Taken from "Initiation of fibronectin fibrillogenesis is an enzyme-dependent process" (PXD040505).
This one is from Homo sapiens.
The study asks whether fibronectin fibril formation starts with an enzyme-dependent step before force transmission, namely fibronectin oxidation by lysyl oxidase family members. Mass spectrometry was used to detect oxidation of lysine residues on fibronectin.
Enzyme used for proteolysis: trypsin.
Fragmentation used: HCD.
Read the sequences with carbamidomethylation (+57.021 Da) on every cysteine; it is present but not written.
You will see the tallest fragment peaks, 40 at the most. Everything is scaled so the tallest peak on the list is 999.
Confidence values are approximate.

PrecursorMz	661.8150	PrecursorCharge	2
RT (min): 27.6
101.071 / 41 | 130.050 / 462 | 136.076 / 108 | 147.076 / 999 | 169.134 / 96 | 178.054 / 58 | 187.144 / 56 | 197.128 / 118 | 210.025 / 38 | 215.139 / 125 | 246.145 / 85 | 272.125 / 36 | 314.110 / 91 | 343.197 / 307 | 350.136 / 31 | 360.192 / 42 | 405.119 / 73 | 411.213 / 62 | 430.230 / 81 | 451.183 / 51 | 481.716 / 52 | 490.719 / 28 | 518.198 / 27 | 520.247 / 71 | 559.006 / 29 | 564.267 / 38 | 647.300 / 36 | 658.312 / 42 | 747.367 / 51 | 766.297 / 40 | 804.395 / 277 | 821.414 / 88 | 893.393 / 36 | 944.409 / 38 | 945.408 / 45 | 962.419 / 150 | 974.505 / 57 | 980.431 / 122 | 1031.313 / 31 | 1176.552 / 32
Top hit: ITYGETGGNSPVQ
Estimated confidence: 99%
Formula: C56H87N15O22
Explained intensity: 70%
Organism: Homo sapiens
Neutral mass: 1321.615 Da
Cleavage: one end was not made by the enzyme
Residues the ladder does not order: I1-T2, Y3-E5, G7-N9
Peak assignments: 101.071 (imm. Q); 130.050 (y1-NH3); 136.076 (imm. Y); 147.076 (y1); 187.144 (a2); 197.128 (b2-H2O); 215.139 (b2); 246.145 (y2); 343.197 (y3); 350.136 (internal YGE); 360.192 (b3-H2O); 430.230 (y4); 451.183 (internal TYGE); 564.267 (b5); 647.300 (b6-H2O); 658.312 (y7); 893.393 (b9); 962.419 (b10-H2O); 980.431 (b10); 1176.552 (b12)